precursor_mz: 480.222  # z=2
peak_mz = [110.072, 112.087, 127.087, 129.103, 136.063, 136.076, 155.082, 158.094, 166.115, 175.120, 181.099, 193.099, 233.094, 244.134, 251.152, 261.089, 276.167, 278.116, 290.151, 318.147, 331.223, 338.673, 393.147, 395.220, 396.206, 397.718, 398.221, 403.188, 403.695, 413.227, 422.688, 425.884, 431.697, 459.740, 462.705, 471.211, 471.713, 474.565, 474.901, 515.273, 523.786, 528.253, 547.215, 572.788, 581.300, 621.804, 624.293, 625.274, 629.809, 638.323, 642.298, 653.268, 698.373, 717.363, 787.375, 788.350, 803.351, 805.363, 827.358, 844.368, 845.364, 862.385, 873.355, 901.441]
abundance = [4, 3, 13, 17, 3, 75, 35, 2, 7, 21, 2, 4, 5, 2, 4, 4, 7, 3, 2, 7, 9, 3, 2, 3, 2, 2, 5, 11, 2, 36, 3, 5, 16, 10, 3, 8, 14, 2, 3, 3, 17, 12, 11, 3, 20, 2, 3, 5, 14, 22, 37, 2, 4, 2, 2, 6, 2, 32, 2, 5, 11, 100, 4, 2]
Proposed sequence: PGYNDHTR
Match probability: 99%
Modified residues: none
Calculated monoisotopic mass: 958.4257 Da
Protein: Catalase (DEACI_1296, A0A8S0VWA6)
Location: 246-253
Order not shown by the fragments: none
Fragment ions: y1 = 175.120, y2 = 276.167, y3 = 413.227, y4 = 528.253, y5 = 642.298, y6 = 805.363, y6^2+ = 403.188, y7 = 862.385, y7^2+ = 431.697, b2 = 155.082, b3 = 318.147, b5 = 547.215, y1-NH3 = 158.094, y3-H2O = 395.220, y5-H2O = 624.293, y5-NH3 = 625.274, y7-H2O = 844.368, y7-NH3 = 845.364, y7-H2O^2+ = 422.688, a2 = 127.087, a3 = 290.151, prec-NH3^2+ = 471.713, internal YN = 278.116, imm. H = 110.072, imm. R-NH3 = 112.087, imm. Y = 136.076

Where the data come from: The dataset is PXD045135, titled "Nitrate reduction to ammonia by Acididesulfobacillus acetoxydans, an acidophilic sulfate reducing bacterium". The biological material was derived from Acididesulfobacillus acetoxydans. Sample conditions: strain: DSM 29876; material: cells; medium: anoxic basal medium with glycerol and yeast extract; time: mid-exponential phase; treatment: nitrate as electron acceptor (20 mM nitrate). The enzyme used for digestion was trypsin. Instrument: Orbitrap Exploris 480, HCD.